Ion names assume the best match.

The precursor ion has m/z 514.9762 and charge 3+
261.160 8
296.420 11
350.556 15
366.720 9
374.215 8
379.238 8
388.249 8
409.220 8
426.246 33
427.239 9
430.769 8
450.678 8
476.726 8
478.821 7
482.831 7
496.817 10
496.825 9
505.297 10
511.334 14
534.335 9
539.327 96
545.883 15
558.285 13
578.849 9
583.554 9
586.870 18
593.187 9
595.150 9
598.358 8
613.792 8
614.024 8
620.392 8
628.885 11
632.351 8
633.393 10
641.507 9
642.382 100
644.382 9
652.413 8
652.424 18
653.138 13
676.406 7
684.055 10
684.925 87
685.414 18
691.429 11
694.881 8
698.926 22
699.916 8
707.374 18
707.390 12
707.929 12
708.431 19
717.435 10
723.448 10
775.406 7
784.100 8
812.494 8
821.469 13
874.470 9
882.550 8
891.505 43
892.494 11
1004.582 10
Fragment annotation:
642.38 → b11++
539.33 → b5
891.51 → y7
426.25 → b4
698.93 → b12++
511.33 → a5
707.39 → y5
723.45 → b7
1004.58 → y8
496.83 → b9++
874.47 → y7-NH3
261.16 → b5-H2O++
652.41 → b6
409.22 → b4-NH3
ID: RTPALIALRYQLQ, confident
PTMs: none; Mass error: +1.7 ppm; Explained intensity: 39%; Backbone bonds with an ion: 8 of 12

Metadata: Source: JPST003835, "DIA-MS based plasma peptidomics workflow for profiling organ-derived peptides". This sample is of Mus musculus origin. Conditions of this sample: material: liver; extract: endogenous peptide extract. No protease was used to prepare these peptides. Instrument for these spectra: timsTOF HT.